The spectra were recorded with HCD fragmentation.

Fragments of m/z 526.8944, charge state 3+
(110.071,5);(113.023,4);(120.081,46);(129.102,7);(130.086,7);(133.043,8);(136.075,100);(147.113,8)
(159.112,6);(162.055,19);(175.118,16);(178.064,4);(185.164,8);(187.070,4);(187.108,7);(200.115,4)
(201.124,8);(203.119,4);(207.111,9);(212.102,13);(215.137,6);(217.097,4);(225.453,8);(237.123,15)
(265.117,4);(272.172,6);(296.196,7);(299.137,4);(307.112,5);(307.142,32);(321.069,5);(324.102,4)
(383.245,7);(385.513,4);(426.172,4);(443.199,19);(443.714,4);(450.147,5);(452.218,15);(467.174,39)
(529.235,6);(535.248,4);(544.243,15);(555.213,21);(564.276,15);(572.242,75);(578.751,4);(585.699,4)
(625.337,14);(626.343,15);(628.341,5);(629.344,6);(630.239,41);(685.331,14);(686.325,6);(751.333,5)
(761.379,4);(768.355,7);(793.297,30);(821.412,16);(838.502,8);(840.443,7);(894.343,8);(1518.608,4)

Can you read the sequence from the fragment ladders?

With a charge of 3+, the precursor at m/z 526.8944 amounts to 1577.661 Da as a neutral molecule.

Here is the y series, read from the C-terminus and starting from water plus a proton (19.018):
y1 147.113: +128.095 = K
y2 307.142: +160.029 = C(+57.02)
y3 467.174: +160.032 = C(+57.02)
y4 630.239: +163.065 = Y
y5 793.297: +163.058 = Y
y6 894.343: +101.046 = T
Step from the last y ion to MH+: 684.33 = a gap, left open

The b series is read from the N-terminus and starts from a proton (1.007):
b? 200.115: +199.108 = a gap consistent with A + Q
b? 443.199: +243.084 = a gap consistent with D + Q, or E + N, or G + W
b? 572.242: +129.043 = E
b? 685.331: +113.089 = L/I

Combined: <199.108><243.084>ELTYYC[Carbamidomethyl]C[Carbamidomethyl]K. These steps give only the mass of each gap. L stands for leucine or isoleucine, which have the same mass.

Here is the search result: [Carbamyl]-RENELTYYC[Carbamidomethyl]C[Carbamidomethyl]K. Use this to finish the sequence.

[Carbamyl]-R weighs 199.107, for the gap of 199.108.
EN weighs 243.086, for the gap of 243.084.
The peptide's calculated mass is 1577.660 Da.

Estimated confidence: confident, 99%
Assignments:
- 147.113: y1+
- 307.142: y2+
- 467.174: y3+
- 630.239: y4+
- 793.297: y5+
- 894.343: y6+
- 200.115: b1+
- 443.199: b3+
- 572.242: b4+
- 685.331: b5+
- 129.102: y1-H2O+
- 130.086: y1-NH3+
- 450.147: y3-NH3+
- 307.112: y4-NH3++
- 426.172: b3-NH3+
- 555.213: b4-NH3+
- 768.355: b6-H2O+
- 544.243: a4+
- 215.137: internal-LT
- 237.123: internal-TY-CO
- 265.117: internal-TY
- 321.069: internal-C[Carbamidomethyl]C[Carbamidomethyl]
- 324.102: internal-YC[Carbamidomethyl]
- 133.043: imm C(cam)
- 136.075: imm Y